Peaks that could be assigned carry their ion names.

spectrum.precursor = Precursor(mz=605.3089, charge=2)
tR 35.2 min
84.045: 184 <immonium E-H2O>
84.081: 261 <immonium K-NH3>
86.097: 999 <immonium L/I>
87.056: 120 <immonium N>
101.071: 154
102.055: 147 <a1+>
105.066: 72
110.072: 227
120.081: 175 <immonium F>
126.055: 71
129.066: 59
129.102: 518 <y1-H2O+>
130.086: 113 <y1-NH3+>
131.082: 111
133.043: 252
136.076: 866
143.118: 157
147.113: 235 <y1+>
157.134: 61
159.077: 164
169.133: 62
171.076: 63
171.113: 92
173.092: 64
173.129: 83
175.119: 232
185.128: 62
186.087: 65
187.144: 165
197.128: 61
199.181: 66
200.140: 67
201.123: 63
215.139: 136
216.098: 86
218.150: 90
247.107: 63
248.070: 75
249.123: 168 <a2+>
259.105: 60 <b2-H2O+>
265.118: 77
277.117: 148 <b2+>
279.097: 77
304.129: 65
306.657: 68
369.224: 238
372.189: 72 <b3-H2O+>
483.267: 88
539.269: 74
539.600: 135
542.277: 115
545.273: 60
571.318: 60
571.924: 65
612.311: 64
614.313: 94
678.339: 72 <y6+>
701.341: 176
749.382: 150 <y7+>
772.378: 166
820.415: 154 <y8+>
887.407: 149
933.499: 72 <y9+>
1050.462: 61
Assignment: EFLAATNTNTK, probability 0.99
Elemental formula: C52H84N14O19
Calculated mass: 1208.6037 Da
Backbone bonds with an ion: 5 of 10
Source protein: Uncharacterized protein (GL50803_0094654, A8BFI7)
Species: Giardia intestinalis
Observed mass: 1208.603 Da
Stretches of unproven order: E1-F2, T6-T10

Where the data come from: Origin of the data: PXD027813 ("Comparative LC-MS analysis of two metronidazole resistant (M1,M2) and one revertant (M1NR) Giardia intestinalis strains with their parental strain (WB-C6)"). Sample organism: Giardia lamblia ATCC 50803. Conditions of this sample: material: trophozoite cells; medium: TYI-S-33; strain: WB-C6; genotype: parental, metronidazole sensitive. Digestion was done with trypsin. Instrument used: Q Exactive Plus. Fragmentation used: HCD.